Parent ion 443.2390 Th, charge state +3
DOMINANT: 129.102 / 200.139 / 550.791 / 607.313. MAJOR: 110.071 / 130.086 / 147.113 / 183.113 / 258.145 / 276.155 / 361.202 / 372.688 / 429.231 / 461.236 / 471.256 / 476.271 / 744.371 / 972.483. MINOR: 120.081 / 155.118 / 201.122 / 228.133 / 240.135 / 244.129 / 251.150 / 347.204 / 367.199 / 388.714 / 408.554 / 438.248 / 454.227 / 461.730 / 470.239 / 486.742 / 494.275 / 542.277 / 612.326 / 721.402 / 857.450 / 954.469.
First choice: NLKDIHMSLEK
How sure: near certain, 99%
Theoretical neutral mass: 1326.6966 Da | Precursor error: -1.1 ppm | Precursor neutral mass: 1326.695 Da
Fragment ions: y(1) +K = 147.113; y(2) +E = 276.155; y(4) +SL = 476.271; y(5) +M = 607.313; y(6) +H = 744.371; y(6)++ = 372.688; y(7) +I = 857.450; y(7)++ = 429.231; y(8) +D = 972.483; y(8)++ = 486.742; y(9)++ +K = 550.791; b(2) +NL = 228.133; b(4) +KD = 471.256; b(6) +IH = 721.402; b(6)++ = 361.202; b(8)++ +MS = 470.239; y(1)-H2O = 129.102; y(1)-NH3 = 130.086; y(2)-H2O = 258.145; y(8)-H2O = 954.469; y(9)-NH3++ = 542.277; b(4)-NH3 = 454.227; b(8)-H2O++ = 461.236; b(8)-NH3++ = 461.730; a(2) = 200.139; SL-H2O internal = 183.113; SL internal = 201.122; KD internal = 244.129; IH internal = 251.150; KDIH internal = 494.275; imm H = 110.071

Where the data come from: Conditions of this sample: run type: standard. The data were collected using HCD fragmentation. Source: synthetic peptides.